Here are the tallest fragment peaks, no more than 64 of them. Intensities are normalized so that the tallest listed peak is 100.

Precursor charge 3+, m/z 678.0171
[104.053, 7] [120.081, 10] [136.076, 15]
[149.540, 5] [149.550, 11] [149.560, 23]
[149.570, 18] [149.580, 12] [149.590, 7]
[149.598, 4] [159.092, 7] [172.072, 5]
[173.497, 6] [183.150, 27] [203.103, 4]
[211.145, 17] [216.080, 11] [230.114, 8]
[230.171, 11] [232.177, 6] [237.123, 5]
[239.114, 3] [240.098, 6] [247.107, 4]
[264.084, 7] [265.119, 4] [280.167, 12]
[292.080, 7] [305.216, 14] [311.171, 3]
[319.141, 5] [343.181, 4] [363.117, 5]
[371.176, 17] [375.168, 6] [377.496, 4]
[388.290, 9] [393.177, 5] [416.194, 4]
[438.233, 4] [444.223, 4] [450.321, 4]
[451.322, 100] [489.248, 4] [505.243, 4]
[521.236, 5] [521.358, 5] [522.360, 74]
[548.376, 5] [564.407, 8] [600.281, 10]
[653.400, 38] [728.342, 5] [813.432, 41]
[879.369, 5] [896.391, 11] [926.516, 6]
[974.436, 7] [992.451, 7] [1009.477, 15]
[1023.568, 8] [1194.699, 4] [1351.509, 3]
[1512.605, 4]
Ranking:
1. YTQQGFGNLPIC(+57.02)MAK(+304.21) (confidence 0.99)
Modified residues: carbamidomethylation on C12 and a TMTpro tag on K15; Formula: C84[13C]7H143N21[15N]2O25S2; Calculated mass: 2031.0242 Da; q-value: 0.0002; Source protein: Monofunctional C1-tetrahydrofolate synthase, mitochondrial (Mthfd1l, Q3V3R1); Location: 894-908; Organism: Mus musculus; Residues the ladder does not order: Y1-T2, G5-N8
Explained peaks: 104.053 immonium M; 120.081 immonium F; 136.076 immonium Y; 172.072 internal GN; 183.150 internal LP-CO; 211.145 internal LP; 230.114 internal TQ; 237.123 a2; 247.107 b2-H2O; 264.084 internal C(+57.02)M-CO; 265.119 b2; 292.080 internal C(+57.02)M; 305.216 tag ion; 319.141 internal FGN; 363.117 internal C(+57.02)MA; 371.176 internal PIC(+57.02); 375.168 b3-H2O; 393.177 b3; 451.322 y1; 521.236 b4; 522.360 y2; 653.400 y3; 813.432 y4; 879.369 b8-NH3; 896.391 b8; 926.516 y5; 992.451 b9-NH3; 1009.477 b9; 1023.568 y6

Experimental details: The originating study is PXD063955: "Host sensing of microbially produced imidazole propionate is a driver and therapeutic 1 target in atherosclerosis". The sample was taken from Mus musculus. Digest: trypsin. Fragmentation by HCD; spectra measured on Orbitrap Fusion.